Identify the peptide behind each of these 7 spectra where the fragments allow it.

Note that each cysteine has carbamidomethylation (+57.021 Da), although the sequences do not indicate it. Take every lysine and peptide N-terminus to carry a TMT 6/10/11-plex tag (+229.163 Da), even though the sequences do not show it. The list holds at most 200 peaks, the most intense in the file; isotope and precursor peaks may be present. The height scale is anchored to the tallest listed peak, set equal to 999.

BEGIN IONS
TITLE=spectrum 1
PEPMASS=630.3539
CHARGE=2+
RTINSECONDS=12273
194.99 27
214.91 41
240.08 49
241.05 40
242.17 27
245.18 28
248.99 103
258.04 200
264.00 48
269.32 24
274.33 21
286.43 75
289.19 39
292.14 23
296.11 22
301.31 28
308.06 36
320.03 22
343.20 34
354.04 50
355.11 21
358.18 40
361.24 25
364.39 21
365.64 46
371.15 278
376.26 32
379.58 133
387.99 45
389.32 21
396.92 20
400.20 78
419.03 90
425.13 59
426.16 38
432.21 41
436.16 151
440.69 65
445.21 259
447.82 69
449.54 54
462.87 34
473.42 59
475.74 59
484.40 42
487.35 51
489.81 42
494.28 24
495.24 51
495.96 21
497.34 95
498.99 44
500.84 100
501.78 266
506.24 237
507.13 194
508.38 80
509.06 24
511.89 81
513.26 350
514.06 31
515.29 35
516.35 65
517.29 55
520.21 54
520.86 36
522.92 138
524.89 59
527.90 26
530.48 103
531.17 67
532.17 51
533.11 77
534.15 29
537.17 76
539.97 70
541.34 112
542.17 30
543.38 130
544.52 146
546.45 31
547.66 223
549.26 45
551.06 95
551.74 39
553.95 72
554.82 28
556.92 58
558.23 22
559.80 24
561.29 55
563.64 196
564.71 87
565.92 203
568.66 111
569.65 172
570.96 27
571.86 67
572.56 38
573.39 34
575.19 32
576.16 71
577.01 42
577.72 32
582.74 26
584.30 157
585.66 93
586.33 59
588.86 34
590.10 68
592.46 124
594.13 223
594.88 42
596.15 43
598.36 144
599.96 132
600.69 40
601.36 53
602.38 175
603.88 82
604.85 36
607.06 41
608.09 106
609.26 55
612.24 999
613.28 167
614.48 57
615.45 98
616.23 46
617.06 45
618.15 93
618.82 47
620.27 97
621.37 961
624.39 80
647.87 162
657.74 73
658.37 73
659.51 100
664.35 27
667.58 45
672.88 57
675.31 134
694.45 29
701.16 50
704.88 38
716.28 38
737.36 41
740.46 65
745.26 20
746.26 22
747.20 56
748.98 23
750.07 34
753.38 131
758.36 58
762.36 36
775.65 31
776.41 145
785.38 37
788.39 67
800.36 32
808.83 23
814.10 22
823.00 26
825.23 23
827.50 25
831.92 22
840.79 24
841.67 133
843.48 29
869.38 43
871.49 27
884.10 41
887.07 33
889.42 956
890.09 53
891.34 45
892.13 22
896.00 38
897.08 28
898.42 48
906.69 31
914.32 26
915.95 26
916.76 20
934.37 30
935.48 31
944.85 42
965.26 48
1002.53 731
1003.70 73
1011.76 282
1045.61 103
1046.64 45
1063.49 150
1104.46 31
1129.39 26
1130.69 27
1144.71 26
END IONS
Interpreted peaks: y2 at 248.99 | b1 at 343.20 | b2 at 400.20 | y4 at 419.03 | b3 at 513.26 | b3 13C at 514.06 | y5 at 520.21 | a4 at 598.36 | precursor-H2O++ at 621.37 | b6 at 740.46 | b7 at 841.67 | b9 at 1011.76
Match: IGIIGGTGLDD
Estimated probability: 50%

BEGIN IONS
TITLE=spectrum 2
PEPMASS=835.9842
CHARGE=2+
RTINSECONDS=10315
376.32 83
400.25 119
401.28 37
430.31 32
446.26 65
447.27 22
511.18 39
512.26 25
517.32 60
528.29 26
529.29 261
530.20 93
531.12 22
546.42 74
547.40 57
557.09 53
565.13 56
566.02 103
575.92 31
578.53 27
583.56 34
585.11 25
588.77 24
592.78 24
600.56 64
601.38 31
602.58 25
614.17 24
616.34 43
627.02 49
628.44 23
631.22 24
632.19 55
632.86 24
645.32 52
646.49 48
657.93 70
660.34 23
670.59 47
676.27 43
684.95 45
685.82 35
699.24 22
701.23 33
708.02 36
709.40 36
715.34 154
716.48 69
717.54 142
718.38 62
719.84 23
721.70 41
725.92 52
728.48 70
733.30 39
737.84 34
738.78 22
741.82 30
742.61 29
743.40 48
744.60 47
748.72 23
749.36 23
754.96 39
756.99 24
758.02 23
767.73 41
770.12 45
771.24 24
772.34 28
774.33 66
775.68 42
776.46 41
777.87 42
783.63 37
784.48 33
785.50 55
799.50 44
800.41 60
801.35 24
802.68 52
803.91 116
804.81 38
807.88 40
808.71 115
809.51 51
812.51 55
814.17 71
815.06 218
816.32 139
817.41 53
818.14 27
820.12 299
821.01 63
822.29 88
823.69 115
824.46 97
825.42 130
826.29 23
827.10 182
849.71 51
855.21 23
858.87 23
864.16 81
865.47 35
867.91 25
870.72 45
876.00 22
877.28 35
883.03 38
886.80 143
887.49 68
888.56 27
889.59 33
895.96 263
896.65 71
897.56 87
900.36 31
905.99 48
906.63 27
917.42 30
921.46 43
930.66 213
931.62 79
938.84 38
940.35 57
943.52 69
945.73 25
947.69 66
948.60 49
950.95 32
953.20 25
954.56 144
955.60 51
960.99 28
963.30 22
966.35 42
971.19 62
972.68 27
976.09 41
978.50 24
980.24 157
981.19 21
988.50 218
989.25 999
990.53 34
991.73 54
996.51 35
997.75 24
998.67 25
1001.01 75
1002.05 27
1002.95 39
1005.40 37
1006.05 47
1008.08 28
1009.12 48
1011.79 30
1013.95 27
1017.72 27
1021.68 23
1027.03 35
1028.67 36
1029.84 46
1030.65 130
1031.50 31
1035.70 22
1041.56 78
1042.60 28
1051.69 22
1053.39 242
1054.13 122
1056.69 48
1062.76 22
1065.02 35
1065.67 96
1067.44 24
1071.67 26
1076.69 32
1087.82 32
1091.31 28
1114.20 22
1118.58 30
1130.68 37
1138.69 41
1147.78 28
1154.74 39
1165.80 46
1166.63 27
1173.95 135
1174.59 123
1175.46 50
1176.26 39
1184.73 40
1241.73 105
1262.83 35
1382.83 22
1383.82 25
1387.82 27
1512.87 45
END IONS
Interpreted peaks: b2 at 430.31 | b3 at 517.32 | b5 at 717.54 | b5 13C at 718.38 | y6 at 728.48 | precursor-H2O++ at 827.10 | b7 at 943.52 | y8 at 954.56 | y8 13C at 955.60 | y9 at 1041.56 | y9 13C at 1042.60 | b8 at 1071.67 | y10 at 1154.74 | b9 at 1184.73 | y11 at 1241.73 | b11 at 1383.82
Match: SISLSPEQLAQLR
Estimated probability: 70%

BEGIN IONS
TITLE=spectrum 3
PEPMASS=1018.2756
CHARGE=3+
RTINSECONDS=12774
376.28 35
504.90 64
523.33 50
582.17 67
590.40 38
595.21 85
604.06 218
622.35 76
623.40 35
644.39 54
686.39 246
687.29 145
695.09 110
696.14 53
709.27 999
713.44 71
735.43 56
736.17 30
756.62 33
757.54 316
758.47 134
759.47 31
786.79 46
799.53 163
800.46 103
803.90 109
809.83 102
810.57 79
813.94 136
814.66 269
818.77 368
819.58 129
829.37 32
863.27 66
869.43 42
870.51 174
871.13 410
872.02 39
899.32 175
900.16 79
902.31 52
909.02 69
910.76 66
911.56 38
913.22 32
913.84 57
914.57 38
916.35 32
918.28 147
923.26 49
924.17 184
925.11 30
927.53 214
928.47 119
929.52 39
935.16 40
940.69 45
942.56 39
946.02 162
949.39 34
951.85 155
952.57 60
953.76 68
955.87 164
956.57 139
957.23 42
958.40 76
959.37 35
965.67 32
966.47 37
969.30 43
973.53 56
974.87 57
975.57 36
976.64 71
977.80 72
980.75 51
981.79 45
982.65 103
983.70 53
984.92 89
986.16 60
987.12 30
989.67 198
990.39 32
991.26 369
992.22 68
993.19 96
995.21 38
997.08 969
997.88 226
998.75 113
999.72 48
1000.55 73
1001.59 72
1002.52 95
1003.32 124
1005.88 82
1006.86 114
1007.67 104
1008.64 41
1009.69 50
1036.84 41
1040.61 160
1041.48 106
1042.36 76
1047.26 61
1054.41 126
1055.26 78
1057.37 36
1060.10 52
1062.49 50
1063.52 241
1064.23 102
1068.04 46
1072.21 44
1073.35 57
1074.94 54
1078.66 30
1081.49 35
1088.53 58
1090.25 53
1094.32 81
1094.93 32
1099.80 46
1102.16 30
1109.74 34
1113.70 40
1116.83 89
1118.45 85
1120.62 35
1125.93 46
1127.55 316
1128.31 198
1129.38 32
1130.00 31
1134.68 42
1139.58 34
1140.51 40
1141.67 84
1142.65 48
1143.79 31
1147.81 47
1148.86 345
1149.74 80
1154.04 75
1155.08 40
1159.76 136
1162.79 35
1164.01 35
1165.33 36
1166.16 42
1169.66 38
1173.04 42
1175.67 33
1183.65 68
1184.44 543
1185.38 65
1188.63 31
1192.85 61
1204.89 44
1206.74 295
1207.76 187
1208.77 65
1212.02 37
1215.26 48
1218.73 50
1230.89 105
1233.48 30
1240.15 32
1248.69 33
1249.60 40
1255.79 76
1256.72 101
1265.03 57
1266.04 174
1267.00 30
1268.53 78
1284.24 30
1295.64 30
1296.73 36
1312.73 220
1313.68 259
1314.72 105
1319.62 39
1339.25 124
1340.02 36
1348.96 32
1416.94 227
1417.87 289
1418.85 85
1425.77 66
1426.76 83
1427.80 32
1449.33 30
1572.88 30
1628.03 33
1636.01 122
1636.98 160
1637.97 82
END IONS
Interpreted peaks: y1 at 376.28 | y2 at 523.33 | b8++ at 604.06 | b2 at 644.39 | y3 at 686.39 | y3 13C at 687.29 | b10++ at 709.27 | b3 or b11++ at 757.54 | y4 at 799.53 | y4 13C at 800.46 | b12++ at 813.94 | y12++ at 818.77 | b13++ at 870.51 | b14++ at 899.32 | y14++ at 924.17 | y5 at 927.53 | y5 13C at 928.47 | b15++ at 956.57 | y6 at 1040.61 | y6 13C at 1041.48 | b17++ at 1063.52 | b18++ at 1127.55 | y7 at 1141.67 | y7 13C at 1142.65 | y19++ at 1148.86 | b19++ at 1184.44 | b8 at 1206.74 | b8 13C at 1207.76 | y8 at 1256.72 | b20++ at 1266.04 | y9 at 1313.68 | y9 13C at 1314.72 | b21++ at 1339.25 | b10 at 1416.94 | y10 at 1426.76 | y10 13C at 1427.80 | y12 at 1636.98 | y12 13C at 1637.97
Match: GKLPPGPTPLPIIGN[Deamidated]TLQIYM[Oxidation]K
Estimated probability: 80%

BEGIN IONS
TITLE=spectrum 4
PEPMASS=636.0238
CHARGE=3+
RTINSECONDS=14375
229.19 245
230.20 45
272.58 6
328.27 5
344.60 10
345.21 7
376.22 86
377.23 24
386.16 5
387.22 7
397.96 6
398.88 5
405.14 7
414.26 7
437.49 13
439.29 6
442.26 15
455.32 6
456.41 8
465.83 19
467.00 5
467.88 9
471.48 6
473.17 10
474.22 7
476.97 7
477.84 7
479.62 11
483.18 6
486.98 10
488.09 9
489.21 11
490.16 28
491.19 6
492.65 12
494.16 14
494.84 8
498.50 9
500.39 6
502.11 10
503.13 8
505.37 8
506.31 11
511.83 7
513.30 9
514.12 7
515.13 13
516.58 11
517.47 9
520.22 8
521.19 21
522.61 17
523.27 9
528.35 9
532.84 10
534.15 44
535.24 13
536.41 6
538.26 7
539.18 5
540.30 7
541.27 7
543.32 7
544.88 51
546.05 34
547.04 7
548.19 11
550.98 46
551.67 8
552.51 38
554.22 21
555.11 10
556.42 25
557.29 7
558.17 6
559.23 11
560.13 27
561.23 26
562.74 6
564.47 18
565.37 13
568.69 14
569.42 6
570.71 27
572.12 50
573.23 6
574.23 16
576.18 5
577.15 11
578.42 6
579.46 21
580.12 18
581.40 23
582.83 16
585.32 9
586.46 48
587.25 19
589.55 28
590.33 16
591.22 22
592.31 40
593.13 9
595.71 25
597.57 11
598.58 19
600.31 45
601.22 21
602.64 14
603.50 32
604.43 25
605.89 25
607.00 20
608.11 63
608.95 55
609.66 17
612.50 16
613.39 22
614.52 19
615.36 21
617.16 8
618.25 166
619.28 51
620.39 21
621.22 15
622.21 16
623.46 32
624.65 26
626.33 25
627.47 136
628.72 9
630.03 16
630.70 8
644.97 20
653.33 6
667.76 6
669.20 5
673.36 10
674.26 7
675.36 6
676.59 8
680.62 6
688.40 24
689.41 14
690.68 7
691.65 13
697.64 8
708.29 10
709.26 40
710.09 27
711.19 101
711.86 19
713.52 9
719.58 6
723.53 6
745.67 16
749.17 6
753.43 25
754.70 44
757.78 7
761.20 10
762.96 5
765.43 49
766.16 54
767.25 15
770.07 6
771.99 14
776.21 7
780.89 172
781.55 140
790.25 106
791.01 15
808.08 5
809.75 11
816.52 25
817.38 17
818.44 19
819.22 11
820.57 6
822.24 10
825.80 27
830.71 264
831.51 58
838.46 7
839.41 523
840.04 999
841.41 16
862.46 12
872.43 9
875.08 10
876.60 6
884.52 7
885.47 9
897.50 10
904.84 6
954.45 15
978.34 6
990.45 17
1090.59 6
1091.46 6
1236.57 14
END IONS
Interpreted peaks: y2 at 229.19 | b9++ at 544.88 | b3 at 589.55 | y6-H2O at 615.36 | b4 at 688.40 | b4 13C at 689.41 | b12++ at 711.19 | b14-H2O++ at 780.89 | b14++ at 790.25 | b5 at 816.52 | b5 13C at 817.38 | b15-H2O++ at 830.71 | b15++ at 839.41
Match: VIFVQGGGTGQFSAVPL
Estimated probability: 90%
Precursor error: -3.5 ppm; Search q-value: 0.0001

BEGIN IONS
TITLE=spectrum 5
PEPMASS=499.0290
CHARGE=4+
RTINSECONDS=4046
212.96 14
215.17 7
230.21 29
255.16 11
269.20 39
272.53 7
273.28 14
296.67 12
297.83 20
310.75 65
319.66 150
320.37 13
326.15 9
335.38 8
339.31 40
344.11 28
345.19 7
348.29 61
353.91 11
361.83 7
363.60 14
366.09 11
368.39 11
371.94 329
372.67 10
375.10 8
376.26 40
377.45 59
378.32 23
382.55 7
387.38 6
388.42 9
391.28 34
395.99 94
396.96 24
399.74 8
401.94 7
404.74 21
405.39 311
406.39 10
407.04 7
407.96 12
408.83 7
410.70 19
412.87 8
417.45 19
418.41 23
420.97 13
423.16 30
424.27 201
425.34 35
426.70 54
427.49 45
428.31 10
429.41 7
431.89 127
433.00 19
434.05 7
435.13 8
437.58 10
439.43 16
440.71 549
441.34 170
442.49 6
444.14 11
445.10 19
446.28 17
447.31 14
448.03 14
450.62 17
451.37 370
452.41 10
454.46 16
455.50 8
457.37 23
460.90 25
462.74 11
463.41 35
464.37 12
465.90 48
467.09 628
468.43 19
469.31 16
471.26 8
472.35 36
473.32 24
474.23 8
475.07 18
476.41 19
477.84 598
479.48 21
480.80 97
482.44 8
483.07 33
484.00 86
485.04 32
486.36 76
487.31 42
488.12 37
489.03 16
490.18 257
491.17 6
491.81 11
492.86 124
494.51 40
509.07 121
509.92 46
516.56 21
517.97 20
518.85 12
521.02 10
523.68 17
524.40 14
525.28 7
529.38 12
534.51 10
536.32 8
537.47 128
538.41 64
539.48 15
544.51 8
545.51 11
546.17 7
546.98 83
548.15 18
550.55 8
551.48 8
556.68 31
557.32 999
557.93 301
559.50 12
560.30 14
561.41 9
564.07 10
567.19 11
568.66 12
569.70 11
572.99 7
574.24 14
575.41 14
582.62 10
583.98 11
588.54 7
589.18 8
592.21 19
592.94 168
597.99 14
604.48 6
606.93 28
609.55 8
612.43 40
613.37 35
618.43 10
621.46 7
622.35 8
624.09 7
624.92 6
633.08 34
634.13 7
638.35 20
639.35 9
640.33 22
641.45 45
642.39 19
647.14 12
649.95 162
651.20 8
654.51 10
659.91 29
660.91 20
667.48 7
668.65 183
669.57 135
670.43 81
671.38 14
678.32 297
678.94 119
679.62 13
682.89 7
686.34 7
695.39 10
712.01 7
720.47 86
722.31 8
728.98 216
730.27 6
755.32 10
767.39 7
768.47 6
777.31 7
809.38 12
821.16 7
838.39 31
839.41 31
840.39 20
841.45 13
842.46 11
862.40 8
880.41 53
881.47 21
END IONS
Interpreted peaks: b4++ at 319.66 | y9+++ at 371.94 | b6++ at 405.39 | b2 at 424.27 | b2 13C at 425.34 | b7++ at 440.71 | y7++ at 451.37 | y8++ at 509.07 | b3 at 537.47 | b9++ at 546.98 | y9++ at 557.32 | y10++ at 592.94 | b4 at 638.35 | b4 13C at 639.35 | y11++ at 649.95 | y12++ at 678.32 | y13++ at 728.98 | b7 at 880.41 | b7 13C at 881.47
Match: GHITGNAPDSGAPGKR
Estimated probability: 99%
Precursor error: -1.9 ppm; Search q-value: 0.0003

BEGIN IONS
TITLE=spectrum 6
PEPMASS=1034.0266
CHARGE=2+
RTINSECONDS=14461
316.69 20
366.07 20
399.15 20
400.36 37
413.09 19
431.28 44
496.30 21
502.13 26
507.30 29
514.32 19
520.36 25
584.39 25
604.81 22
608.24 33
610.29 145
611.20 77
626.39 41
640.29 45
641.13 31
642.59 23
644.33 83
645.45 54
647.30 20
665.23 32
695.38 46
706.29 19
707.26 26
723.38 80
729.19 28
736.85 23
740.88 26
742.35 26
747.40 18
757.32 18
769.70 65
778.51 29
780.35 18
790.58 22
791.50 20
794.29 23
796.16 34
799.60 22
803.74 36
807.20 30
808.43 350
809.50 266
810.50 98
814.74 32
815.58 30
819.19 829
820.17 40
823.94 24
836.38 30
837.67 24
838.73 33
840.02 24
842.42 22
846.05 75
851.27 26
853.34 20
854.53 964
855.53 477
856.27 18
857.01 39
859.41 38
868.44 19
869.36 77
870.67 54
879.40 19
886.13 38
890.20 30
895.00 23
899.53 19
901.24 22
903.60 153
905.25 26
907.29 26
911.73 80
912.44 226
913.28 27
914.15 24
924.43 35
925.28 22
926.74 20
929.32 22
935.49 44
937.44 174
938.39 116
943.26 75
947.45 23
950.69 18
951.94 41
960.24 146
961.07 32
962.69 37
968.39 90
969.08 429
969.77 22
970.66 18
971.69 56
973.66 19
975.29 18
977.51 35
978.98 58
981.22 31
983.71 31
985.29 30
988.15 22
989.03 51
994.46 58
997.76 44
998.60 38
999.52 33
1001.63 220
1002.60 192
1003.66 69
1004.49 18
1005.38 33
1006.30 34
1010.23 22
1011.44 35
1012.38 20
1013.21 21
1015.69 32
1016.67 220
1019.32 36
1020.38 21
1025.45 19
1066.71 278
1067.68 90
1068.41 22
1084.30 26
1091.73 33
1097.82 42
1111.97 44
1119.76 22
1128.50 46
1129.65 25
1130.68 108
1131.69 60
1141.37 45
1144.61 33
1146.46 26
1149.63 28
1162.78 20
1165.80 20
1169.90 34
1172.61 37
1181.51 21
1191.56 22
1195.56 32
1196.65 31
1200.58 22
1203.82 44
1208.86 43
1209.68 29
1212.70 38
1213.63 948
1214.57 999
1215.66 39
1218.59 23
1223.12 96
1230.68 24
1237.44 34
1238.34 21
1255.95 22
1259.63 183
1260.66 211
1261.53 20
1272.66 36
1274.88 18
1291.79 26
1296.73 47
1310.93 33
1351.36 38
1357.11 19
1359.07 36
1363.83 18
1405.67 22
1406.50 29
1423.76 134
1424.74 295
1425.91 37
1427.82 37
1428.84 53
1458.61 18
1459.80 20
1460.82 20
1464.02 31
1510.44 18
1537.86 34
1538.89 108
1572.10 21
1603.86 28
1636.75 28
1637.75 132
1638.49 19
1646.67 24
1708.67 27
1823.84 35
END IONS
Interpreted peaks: y4 at 431.28 | b2 at 507.30 | y6-H2O at 626.39 | y6 at 644.33 | b4 at 695.38 | b5-H2O at 790.58 | b5 at 808.43 | y8 at 854.53 | y8 13C at 855.53 | b6 at 937.44 | b6 13C at 938.39 | y9 at 1001.63 | b7 at 1066.71 | b7 13C at 1067.68 | y10 at 1130.68 | y10 13C at 1131.69 | b8-H2O at 1195.56 | b8 at 1213.63 | y11 at 1259.63 | b10 at 1423.76 | y13 at 1459.80 | y13 13C at 1460.82 | b11 at 1537.86
Match: YNTSIEEM[Oxidation]PLNVADLI
Estimated probability: 99%
Precursor error: -2.8 ppm; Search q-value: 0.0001

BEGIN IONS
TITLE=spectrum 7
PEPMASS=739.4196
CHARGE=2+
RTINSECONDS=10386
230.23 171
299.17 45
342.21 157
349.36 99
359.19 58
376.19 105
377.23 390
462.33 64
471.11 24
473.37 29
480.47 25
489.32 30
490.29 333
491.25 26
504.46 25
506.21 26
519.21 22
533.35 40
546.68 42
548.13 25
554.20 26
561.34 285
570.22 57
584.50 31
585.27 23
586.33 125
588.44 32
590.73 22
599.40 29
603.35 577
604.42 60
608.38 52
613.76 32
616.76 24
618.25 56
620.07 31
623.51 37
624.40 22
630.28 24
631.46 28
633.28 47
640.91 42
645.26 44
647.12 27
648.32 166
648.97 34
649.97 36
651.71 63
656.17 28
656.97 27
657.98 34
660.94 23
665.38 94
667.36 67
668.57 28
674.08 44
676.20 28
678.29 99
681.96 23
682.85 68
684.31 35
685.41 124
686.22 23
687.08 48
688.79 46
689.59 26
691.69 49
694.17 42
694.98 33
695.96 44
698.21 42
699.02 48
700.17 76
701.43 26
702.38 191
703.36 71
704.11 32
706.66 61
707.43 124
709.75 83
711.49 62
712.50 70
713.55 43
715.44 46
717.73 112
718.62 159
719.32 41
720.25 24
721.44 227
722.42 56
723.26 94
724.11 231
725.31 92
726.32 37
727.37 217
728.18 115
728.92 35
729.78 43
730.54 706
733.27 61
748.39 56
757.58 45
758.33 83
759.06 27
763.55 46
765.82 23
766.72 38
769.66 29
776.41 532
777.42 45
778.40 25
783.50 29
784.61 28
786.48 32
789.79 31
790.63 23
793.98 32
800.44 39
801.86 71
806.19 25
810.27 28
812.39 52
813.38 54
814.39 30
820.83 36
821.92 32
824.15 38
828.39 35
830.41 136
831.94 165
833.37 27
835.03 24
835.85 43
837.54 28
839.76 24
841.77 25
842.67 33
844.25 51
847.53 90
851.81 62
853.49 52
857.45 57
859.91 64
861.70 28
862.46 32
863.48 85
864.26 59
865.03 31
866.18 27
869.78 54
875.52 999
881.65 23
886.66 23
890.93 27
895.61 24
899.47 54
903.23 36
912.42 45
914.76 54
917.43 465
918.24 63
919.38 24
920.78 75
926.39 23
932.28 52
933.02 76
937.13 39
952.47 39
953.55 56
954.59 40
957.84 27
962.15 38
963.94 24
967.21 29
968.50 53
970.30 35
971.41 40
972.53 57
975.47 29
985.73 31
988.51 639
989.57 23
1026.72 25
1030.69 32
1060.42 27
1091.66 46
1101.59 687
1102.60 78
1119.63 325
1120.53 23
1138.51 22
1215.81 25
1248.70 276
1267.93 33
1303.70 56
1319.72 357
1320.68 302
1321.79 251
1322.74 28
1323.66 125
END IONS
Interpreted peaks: y3-NH3 at 342.21 | a1 at 349.36 | y3 at 359.19 | b1 at 377.23 | a2 at 462.33 | b2 at 490.29 | b2 13C at 491.25 | y4 at 506.21 | a3 at 533.35 | b3 at 561.34 | y5-NH3 at 586.33 | y5 at 603.35 | y5 13C at 604.42 | b4 at 648.32 | y6-NH3 at 685.41 | y6-NH3 13C at 686.22 | y6 at 702.38 | y6 13C at 703.36 | precursor-H2O++ at 730.54 | b5-H2O at 758.33 | b5 at 776.41 | b5 13C at 777.42 | y7-H2O at 812.39 | y7 at 830.41 | a6 at 847.53 | b6 at 875.52 | y8-H2O at 899.47 | y8 at 917.43 | y8 13C at 918.24 | b7 at 972.53 | y9 at 988.51 | y9 13C at 989.57 | y10 at 1101.59 | b8 at 1119.63 | b8 13C at 1120.53 | b10 at 1303.70
Match: FLASQVPFPSR
Estimated probability: 99%
Precursor error: -3.1 ppm; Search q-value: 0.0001

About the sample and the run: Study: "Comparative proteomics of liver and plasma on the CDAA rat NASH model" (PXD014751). Species of origin: Rattus norvegicus. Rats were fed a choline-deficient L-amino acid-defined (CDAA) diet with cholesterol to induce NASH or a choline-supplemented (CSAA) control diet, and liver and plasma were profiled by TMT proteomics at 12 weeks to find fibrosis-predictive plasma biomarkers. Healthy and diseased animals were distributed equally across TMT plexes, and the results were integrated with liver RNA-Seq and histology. Conditions of this sample: strain: Han Wistar (RjHan:WI); time: 12 weeks on diet; diet: CDAA and CSAA animals mixed in one TMT plex. The peptides result from digestion with trypsin. Data were collected with CID fragmentation on Orbitrap Fusion Lumos. Fragment tolerance: 0.5 m/z.